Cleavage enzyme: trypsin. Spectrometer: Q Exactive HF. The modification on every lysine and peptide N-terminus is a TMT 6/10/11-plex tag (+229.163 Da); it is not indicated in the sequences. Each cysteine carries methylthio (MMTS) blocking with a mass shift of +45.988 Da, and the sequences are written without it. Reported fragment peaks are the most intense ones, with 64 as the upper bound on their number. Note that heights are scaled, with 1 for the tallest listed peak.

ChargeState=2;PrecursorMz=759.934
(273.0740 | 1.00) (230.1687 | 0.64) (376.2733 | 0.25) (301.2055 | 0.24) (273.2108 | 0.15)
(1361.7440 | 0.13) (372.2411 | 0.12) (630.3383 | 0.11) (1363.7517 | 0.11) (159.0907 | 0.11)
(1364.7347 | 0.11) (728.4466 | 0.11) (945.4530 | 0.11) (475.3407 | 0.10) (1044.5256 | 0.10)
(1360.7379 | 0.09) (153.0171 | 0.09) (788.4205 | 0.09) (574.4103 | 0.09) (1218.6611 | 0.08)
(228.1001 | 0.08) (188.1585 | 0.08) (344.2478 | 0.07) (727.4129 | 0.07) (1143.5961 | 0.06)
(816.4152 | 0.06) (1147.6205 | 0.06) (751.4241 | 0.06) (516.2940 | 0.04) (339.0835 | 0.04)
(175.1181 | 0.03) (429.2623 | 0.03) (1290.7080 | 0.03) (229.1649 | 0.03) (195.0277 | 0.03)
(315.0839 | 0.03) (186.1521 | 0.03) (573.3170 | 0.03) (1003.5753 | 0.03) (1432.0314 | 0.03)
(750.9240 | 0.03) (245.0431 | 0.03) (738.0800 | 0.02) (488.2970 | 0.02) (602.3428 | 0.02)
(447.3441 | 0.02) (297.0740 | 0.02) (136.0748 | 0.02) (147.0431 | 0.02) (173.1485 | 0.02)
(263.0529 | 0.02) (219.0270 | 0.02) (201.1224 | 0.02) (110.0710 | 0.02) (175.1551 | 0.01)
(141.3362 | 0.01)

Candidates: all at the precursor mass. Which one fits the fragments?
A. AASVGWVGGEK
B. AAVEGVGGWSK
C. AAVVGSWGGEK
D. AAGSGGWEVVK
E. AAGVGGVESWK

Answer D: AAGSGGWEVVK. How many b and y ions match? 6 for A, 6 for B, 6 for C, 16 for D and 7 for E.

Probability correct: 0.99
Fragment ions: 159.0907: immonium W, 230.1687: cleaved tag, 273.2108: a1, 301.2055: b1, 344.2478: a2, 372.2411: b2, 376.2733: y1, 429.2623: b3, 475.3407: y2, 488.2970: a4, 516.2940: b4, 573.3170: b5, 574.4103: y3, 602.3428: a6, 630.3383: b6, 750.9240: precursor-H2O++, 751.4241: precursor-NH3++, 788.4205: a7, 816.4152: b7, 945.4530: b8, 1003.5753: y7, 1044.5256: b9, 1143.5961: b10, 1147.6205: y9, 1218.6611: y10